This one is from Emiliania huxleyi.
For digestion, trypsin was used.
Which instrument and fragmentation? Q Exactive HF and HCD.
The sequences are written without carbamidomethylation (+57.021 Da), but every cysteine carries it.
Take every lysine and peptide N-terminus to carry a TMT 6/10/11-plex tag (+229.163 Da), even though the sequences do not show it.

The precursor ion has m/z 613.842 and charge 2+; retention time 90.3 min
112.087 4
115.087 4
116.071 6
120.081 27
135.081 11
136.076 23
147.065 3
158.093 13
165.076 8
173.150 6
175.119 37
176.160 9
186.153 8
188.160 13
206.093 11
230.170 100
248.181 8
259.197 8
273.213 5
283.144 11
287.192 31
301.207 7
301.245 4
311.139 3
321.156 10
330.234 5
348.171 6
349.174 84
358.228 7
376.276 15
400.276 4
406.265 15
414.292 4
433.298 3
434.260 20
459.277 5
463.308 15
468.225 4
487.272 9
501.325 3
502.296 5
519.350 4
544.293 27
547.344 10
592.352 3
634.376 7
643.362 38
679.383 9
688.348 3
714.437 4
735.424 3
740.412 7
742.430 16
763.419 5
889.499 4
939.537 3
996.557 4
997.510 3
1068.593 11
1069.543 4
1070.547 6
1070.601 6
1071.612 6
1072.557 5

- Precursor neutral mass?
  1225.669 Da, i.e. (m/z − 1.00728) × 2.

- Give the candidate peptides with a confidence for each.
  GAEGVVFYR, probability 0.99

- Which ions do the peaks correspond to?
  - immonium R-NH3, 112.09
- immonium F, 120.08
- immonium Y, 136.08
- y1-NH3, 158.09
- y1, 175.12
- whole tag, 230.17
- a1, 259.20
- b1, 287.19
- y2-NH3, 321.16
- a2, 330.23
- b2, 358.23
- a3, 459.28
- y3-NH3, 468.23
- b3, 487.27
- b4, 544.29
- b5, 643.36
- a6, 714.44
- y6, 740.41
- b6, 742.43
- b7, 889.50

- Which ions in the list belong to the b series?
  b1, b2, b3, b4, b5, b6 and b7.

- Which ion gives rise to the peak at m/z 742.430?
  The ion b6 gives the peak at m/z 742.430; it corresponds to the first 6 residues (GAEGVV), charge 1+.

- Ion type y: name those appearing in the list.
  y1 and y6.